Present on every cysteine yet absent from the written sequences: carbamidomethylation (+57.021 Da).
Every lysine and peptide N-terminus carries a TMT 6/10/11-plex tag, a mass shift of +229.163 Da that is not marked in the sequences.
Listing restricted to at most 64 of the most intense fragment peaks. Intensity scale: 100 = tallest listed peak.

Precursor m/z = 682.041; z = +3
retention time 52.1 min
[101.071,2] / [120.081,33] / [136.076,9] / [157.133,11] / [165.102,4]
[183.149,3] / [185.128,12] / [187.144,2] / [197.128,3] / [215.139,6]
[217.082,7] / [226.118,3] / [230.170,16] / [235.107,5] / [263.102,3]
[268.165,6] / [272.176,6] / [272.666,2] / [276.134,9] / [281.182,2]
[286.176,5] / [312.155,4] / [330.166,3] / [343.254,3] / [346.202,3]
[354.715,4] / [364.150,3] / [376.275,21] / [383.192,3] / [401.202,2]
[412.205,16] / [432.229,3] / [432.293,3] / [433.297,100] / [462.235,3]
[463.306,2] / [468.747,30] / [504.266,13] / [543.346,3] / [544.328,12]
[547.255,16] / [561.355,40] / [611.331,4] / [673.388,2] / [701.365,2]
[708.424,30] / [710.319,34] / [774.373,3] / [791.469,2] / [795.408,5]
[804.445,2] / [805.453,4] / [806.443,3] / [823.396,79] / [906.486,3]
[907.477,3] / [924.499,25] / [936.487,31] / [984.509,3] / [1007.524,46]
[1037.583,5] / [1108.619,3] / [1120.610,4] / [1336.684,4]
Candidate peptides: {"SDDYLIAITDFQGK": "firm, 99%"}
PTMs: only the fixed ones
Cleavages seen: 11 of 13
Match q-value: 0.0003
From protein: HDOD domain-containing protein (DQK91_00545, A0A6P1ZPL7)
Location: 116-129
Protein's organism: Oceanidesulfovibrio marinus
Residues the ladder does not order: S1-D2, T9-D10
Peak labels:
[101.071,2] imm Q / [120.081,33] imm F / [136.076,9] imm Y / [157.133,11] int. IA-CO / [165.102,4] ?
[183.149,3] ? / [185.128,12] int. IA / [187.144,2] int. IT-CO / [197.128,3] int. IT-H2O / [215.139,6] int. IT
[217.082,7] int. TD / [226.118,3] ? / [230.170,16] cleaved tag / [235.107,5] int. DF-CO / [263.102,3] int. DF
[268.165,6] int. AIT-H2O / [272.176,6] ? / [272.666,2] y3-NH3^2 / [276.134,9] int. FQ / [281.182,2] y3^2
[286.176,5] int. AIT / [312.155,4] int. ITD-H2O / [330.166,3] int. ITD / [343.254,3] ? / [346.202,3] y4-NH3^2
[354.715,4] y4^2 / [364.150,3] int. TDF / [376.275,21] y1 / [383.192,3] ? / [401.202,2] int. AITD
[412.205,16] ? / [432.229,3] b2 / [432.293,3] ? / [433.297,100] y2 / [462.235,3] ?
[463.306,2] ? / [468.747,30] ? / [504.266,13] ? / [543.346,3] y3-H2O / [544.328,12] y3-NH3
[547.255,16] b3 / [561.355,40] y3 / [611.331,4] ? / [673.388,2] ? / [701.365,2] ?
[708.424,30] y4 / [710.319,34] b4 / [774.373,3] ? / [791.469,2] ? / [795.408,5] a5
[804.445,2] ? / [805.453,4] ? / [806.443,3] ? / [823.396,79] b5 / [906.486,3] y6-H2O
[907.477,3] y6-NH3 / [924.499,25] y6 / [936.487,31] b6 / [984.509,3] ? / [1007.524,46] b7
[1037.583,5] y7 / [1108.619,3] y8 / [1120.610,4] b8 / [1336.684,4] b10

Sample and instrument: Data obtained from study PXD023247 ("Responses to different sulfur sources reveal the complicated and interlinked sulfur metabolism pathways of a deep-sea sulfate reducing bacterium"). The sample is from Oceanidesulfovibrio marinus. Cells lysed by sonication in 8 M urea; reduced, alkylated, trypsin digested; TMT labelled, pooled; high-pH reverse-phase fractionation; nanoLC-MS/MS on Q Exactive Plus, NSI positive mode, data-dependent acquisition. The sample: run type: fraction series; strain: CS1; material: cells. Enzyme: trypsin. Which instrument and fragmentation? Q Exactive Plus and HCD.